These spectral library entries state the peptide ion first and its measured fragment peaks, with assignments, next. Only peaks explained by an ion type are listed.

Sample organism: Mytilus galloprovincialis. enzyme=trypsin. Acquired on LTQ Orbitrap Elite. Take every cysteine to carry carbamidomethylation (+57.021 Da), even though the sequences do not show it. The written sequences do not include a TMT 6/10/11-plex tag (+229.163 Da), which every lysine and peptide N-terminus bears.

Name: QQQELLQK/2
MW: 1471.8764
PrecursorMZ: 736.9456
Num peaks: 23
230.170 100 cleaved tag
330.233 17 a1
358.229 28 b1
376.276 33 y1
386.169 5 int(QQE)
458.293 9 a2
486.288 22 b2
487.307 4 y2-NH3
504.336 26 y2
586.353 5 a3
614.347 23 b3
617.419 22 y3
715.396 20 a4
730.502 24 y4
743.388 54 b4
828.479 7 a5
856.473 47 b5
859.543 18 y5
941.562 5 a6
969.555 36 b6
987.595 12 y6
1097.620 23 b7
1115.661 20 y7
Confidence in the match: firm, 99%

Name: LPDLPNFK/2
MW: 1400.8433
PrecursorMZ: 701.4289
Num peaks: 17
120.080 4 immonium F
230.170 100 cleaved tag
315.259 39 a1
326.170 6 int(PDL)
343.254 37 b1
376.276 17 y1
523.343 16 y2
555.334 34 b3
637.384 7 y3
640.420 3 a4
668.413 12 b4
684.334 4 int(PDLPNF)
734.439 72 y4
847.523 23 y5
945.515 2 y6-NH3
962.543 2 y6
1059.604 50 y7
Confidence in the match: firm, 99%

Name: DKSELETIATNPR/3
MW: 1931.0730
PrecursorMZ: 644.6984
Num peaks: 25
102.054 7 immonium E
112.087 19 immonium R-NH3
158.092 14 y1-NH3
175.118 38 y1
230.170 100 cleaved tag
255.145 70 y2-NH3
272.171 22 y2
345.197 16 b1
369.188 16 y3-NH3
487.262 12 y4
558.300 28 y5
572.323 87 b6-NH3²⁺
631.358 6 b7²⁺
671.381 18 y6
772.429 55 y7
879.472 6 b12²⁺
901.474 36 y8
918.524 8 b4
1014.551 34 y9
1125.574 6 y10-H2O
1132.654 12 a6
1143.596 18 y10
1160.658 7 b6
1230.621 30 y11
1261.697 16 b7
Confidence in the match: firm, 99%

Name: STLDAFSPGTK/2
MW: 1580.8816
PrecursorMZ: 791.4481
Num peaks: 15
230.170 97 cleaved tag
317.203 12 b1
376.276 17 y1
390.255 14 a2
418.250 31 b2
503.340 11 a3
631.397 100 y4
646.361 81 b4
717.399 43 b5
718.425 25 y5
864.461 26 b6
865.492 16 y6
933.490 15 b7-H2O
936.529 28 y7
951.495 32 b7
Confidence in the match: firm, 99%